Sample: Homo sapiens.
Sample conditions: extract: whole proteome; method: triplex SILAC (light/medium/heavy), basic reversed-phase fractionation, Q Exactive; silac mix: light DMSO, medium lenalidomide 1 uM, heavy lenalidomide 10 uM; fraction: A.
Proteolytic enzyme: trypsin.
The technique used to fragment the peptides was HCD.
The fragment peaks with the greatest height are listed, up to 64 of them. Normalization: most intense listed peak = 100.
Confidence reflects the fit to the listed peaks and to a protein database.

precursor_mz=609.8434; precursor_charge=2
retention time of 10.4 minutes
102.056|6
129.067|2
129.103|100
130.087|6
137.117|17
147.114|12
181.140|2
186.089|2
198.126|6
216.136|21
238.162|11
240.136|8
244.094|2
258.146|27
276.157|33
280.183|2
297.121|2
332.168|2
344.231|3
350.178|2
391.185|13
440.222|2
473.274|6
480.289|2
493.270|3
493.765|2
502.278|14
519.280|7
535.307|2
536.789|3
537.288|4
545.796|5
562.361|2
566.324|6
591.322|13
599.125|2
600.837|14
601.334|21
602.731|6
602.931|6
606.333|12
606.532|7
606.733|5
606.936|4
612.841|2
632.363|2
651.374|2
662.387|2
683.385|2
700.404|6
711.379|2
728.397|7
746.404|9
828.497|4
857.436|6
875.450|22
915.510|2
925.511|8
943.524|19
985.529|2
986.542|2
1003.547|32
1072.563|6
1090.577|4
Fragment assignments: y1 +K 147.114; y2 +E 276.157; y3 +D 391.185; y4 +K 519.280; y5 +I 632.363; y6 +N 746.404; y7 +E 875.450; y8 +K 1003.547; y8++ 502.278; y9++ +K 566.324; b2 +SK 216.136; b3 +K 344.231; b4 +E 473.274; b6 +NI 700.404; b7 +K 828.497; b8 +D 943.524; b9 +E 1072.563; b9++ 536.789; y1-H2O 129.103; y1-NH3 130.087; y2-H2O 258.146; y6-H2O 728.397; y7-H2O 857.436; y8-H2O 985.529; y8-H2O++ 493.270; y8-NH3++ 493.765; b2-H2O 198.126; b8-H2O 925.511; precursor-H2O++ 600.837; precursor-NH3++ 601.334; int. EN 244.094; Imm-E 102.056
Suggested sequence: SKKENIKDEK (prob. 99%)
Elemental formula: C51H91N15O19 | Monoisotopic mass: 1217.6616 Da | Mass error: +8.8 ppm | Explained intensity: 76% | Backbone bonds with an ion: 9 of 9 | From protein: Translocation protein SEC62 (SEC62, Q99442) | Precursor neutral mass: 1217.672 Da